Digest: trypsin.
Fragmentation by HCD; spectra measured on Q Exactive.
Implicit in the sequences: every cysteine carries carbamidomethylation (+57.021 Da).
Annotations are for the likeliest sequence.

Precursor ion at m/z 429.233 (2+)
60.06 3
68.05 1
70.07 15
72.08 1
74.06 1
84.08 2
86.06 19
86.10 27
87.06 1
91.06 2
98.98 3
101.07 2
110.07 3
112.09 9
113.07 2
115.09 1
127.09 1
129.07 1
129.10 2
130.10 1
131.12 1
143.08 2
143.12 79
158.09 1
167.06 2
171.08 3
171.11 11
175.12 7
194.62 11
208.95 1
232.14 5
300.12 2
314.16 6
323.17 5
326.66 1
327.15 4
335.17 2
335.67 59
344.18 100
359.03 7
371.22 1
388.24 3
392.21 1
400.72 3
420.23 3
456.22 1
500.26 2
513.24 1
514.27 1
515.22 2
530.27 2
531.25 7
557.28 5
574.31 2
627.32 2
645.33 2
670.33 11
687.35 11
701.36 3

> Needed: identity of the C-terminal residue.
Arginine, i.e. R.

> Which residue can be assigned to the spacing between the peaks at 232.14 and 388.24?
The step is 156.10; arginine (R) has residue mass 156.10 and matches it.

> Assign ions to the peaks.
175.12 is y1 +R, 232.14 is y2 +G, 388.24 is y3 +R, 574.31 is y5 +GE, 687.35 is y6 +P[Oxidation], 344.18 is y6²⁺, 400.72 is y7²⁺ +L, 171.11 is b2 +GL, 158.09 is y1-NH3, 371.22 is y3-NH3, 500.26 is y4-NH3, 557.28 is y5-NH3, 670.33 is y6-NH3, 335.17 is y6-H2O²⁺, 335.67 is y6-NH3²⁺, 392.21 is y7-NH3²⁺, 323.17 is b4-H2O, 143.12 is a2, 420.23 is parent-H2O²⁺, 143.08 is internal P[Oxidation]G-CO, 171.08 is internal P[Oxidation]G, 300.12 is internal P[Oxidation]GE, 456.22 is internal P[Oxidation]GER, 513.24 is internal P[Oxidation]GERG, 70.07 is imm(P), 86.10 is imm(L/I), 112.09 is imm(R-NH3)

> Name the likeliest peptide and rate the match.
GLP[Oxidation]GERGR - probable

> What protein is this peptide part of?
Collagen alpha-1(II) chain (COL2A1, P02458), residues 327 to 334 (other genes whose proteins hold it: 2).

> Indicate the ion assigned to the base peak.
The m/z 344.18 peak is y6²⁺, meaning the last 6 residues (PGERGR), charge 2+.

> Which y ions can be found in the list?
y1, y2, y3, y5, y6 and y7.

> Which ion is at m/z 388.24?
Ion y3 is the peak at m/z 388.24: the last 3 residues (RGR), charge 1+.